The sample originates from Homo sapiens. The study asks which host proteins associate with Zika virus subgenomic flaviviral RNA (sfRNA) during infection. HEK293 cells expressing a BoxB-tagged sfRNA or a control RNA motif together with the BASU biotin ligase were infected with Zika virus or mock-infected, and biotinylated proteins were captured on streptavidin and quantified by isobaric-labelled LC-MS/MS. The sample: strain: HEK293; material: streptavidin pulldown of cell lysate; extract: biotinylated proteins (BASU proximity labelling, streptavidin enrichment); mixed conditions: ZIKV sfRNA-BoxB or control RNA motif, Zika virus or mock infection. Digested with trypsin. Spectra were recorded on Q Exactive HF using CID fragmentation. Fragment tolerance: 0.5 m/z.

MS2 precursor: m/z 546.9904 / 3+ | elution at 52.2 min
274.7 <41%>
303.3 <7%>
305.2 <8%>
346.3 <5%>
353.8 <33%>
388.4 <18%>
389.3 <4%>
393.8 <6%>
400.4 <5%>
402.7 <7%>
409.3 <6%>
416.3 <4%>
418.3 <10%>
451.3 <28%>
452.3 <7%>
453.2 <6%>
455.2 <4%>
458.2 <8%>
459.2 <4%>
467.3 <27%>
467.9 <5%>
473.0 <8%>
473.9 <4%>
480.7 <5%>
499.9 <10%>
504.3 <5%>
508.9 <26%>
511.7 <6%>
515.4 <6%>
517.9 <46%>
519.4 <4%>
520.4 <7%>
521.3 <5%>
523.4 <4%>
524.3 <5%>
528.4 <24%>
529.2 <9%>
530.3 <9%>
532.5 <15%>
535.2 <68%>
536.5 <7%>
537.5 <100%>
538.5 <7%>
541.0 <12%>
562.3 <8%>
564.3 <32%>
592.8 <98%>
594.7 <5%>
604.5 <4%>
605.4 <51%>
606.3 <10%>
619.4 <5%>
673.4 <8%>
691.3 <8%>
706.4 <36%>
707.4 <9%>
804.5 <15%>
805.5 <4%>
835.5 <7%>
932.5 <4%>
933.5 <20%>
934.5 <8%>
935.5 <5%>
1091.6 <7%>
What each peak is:
| m/z | ion |
|---|---|
| 451.3 | y1 +K[TMTpro] |
| 274.7 | y2 2+ +P |
| 605.4 | y3 +G |
| 303.3 | y3 2+ |
| 706.4 | y4 +T |
| 353.8 | y4 2+ |
| 835.5 | y5 +E |
| 418.3 | y5 2+ |
| 562.3 | b2 +EK[TMTpro] |
| 691.3 | b3 +E |
| 346.3 | b3 2+ |
| 804.5 | b4 +L |
| 402.7 | b4 2+ |
| 933.5 | b5 +E |
| 467.3 | b5 2+ |
| 517.9 | b6 2+ +T |
| 1091.6 | b7 +G |
| 673.4 | b3-H2O |
| 458.2 | b5-H2O 2+ |
| 508.9 | b6-H2O 2+ |
| 537.5 | b7-H2O 2+ |
| 541.0 | precursor-H2O 3+ |
| 452.3 | y1 isotope |
| 606.3 | y3 isotope |
| 707.4 | y4 isotope |
| 805.5 | b4 isotope |
| 934.5 | b5 isotope |
Suggested sequence: EK[TMTpro]ELETGPK[TMTpro]
How sure: 0.99
PTMs: a TMTpro tag on K2 and a TMTpro tag on K9
Formula: C60[13C]14H125N13[15N]4O23
Calculated monoisotopic mass: 1637.9485 Da
Precursor mass error: +0.5 ppm
Intensity explained: 56%
Bonds covered: 7 of 8
From protein: Src substrate cortactin (CTTN, Q14247)
Organism: Homo sapiens
Observed mass: 1637.949 Da